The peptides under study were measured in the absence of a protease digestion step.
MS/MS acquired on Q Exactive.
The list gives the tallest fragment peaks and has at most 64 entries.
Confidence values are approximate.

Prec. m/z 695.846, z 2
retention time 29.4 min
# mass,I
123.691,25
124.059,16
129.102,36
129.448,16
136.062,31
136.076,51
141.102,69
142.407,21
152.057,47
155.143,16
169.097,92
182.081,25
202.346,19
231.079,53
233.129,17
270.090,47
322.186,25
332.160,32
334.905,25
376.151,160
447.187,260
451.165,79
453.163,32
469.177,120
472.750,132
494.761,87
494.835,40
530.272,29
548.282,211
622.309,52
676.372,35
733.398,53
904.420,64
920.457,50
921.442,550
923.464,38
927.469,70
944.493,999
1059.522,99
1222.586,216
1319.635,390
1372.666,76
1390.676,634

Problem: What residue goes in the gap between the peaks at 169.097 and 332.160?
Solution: Between the peaks lies a gap of 163.063, matching tyrosine (Y), for which the residue mass is 163.063.

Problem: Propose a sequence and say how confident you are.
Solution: APYDPNGKPERF [0.99]

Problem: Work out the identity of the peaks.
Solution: y2+ +RF 322.186, y4+ +PE 548.282, y5+ +K 676.372, y6+ +G 733.398, y8+ +PN 944.493, y8++ 472.750, y9+ +D 1059.522, y10+ +Y 1222.586, y11+ +P 1319.635, b2+ +AP 169.097, b3+ +Y 332.160, b4+ +D 447.187, y4-H2O+ 530.272, y8-NH3+ 927.469, a2+ 141.102, p+ 1390.676, internal PYD 376.151, imm(Y) 136.076

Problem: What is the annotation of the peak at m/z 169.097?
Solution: m/z 169.097 corresponds to b2+, i.e. the first 2 residues (AP), charge 1+.

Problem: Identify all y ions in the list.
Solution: y2, y4, y5, y6, y8, y9, y10 and y11.

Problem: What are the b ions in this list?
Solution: b2, b3 and b4.

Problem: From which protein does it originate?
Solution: DNA-directed RNA polymerase II subunit RPB3 (POLR2C, P19387), residues 218 to 229.